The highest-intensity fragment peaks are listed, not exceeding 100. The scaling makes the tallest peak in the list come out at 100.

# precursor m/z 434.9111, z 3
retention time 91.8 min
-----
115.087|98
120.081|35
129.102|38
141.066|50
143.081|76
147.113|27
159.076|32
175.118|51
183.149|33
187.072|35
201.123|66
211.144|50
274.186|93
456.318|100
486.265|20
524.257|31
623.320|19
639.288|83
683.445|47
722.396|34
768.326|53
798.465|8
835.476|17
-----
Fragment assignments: 175.118 y1 +R, 274.186 y2 +V, 486.265 y4 +PD, 623.320 y5 +H, 722.396 y6 +V, 835.476 y7 +I, 143.081 b2 +AA, 115.087 a2
Putative IDs:
- AADPIIVHPDVR (prob. 0.99)
Mods: none

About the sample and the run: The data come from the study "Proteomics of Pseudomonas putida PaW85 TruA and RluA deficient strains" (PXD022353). Sample origin: Pseudomonas putida KT2440. Sample conditions: strain: PaW85 (KT2440 isogenic); material: whole cells; genotype: truA deletion; medium: M9 glucose + casamino acids; time: mid-log phase. Enzymatic digestion was performed using trypsin. Spectra from LTQ Orbitrap XL.